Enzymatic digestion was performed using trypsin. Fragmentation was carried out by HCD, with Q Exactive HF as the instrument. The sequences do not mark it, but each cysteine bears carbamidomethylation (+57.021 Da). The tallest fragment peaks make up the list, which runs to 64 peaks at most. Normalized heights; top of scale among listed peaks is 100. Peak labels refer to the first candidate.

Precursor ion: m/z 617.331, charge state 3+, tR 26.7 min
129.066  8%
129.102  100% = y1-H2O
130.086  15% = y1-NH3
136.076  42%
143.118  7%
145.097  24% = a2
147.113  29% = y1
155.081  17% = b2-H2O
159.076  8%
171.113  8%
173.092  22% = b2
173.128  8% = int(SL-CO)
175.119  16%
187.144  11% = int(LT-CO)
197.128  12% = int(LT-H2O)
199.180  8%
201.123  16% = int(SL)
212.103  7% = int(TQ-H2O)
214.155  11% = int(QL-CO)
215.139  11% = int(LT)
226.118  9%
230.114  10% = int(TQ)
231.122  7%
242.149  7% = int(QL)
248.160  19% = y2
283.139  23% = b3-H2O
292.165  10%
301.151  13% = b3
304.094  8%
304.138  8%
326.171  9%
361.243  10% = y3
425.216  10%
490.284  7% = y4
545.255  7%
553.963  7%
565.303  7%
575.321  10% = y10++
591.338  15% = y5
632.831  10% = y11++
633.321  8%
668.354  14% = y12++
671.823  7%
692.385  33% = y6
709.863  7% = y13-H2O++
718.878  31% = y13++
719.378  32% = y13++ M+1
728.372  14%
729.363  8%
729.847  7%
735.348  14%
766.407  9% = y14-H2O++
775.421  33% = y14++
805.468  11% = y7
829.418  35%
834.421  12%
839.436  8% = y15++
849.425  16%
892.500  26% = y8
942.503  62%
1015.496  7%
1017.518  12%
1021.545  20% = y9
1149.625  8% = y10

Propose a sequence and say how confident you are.
ATQLTADKESLTTELTK
Conf.: near certain, 99%

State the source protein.
Annexin (pdam_00017851, A0A3M6TRE8, Pocillopora damicornis), residues 389 to 405; number of other genes with the same peptide: 1.

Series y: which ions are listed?
y1, y2, y3, y4, y5, y6, y7, y8, y9, y10, y11, y12, y13, y14 and y15.

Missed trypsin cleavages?
The chain stayed uncut after K8, which makes 1.

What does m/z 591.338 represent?
The annotation at m/z 591.338 is y5, which stands for the last 5 residues (TELTK), charge 1+.